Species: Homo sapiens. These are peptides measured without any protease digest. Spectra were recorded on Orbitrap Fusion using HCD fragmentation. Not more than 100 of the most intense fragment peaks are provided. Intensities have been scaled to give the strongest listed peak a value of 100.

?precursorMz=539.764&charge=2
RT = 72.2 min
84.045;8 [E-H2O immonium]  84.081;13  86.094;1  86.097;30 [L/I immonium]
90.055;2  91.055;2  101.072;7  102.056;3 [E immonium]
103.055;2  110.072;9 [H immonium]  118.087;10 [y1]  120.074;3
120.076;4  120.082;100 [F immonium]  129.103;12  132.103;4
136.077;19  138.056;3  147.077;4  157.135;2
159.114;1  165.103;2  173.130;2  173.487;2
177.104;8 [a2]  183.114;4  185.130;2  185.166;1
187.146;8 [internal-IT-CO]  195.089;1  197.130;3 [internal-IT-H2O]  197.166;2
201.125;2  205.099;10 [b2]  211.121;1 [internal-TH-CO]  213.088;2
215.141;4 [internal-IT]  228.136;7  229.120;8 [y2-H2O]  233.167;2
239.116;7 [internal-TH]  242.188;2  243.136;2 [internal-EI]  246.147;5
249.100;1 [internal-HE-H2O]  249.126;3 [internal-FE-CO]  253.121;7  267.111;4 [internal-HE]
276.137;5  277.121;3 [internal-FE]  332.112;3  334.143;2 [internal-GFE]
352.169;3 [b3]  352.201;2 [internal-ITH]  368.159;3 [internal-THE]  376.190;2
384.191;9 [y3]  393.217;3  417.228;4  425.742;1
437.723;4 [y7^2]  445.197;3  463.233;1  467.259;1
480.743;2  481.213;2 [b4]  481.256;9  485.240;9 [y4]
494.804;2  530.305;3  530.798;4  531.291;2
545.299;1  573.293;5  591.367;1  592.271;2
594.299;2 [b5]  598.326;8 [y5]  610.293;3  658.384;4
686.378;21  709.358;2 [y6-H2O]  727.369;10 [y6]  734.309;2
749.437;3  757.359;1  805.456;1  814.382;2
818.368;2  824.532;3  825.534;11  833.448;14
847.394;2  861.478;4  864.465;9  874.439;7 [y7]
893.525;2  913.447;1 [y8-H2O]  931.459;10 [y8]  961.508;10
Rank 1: FGFEITHEV
Confidence in the match: high, 99%
PTMs: none
Chemical formula: C51H71N11O15
Intensity explained: 52%
Backbone bonds with an ion: 7 of 8
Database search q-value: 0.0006
From protein: Dynein axonemal light chain 4 (DNAL4, O96015)
Residues: 77-85
Precursor neutral mass: 1077.513 Da
Order not shown by the fragments: H7-E8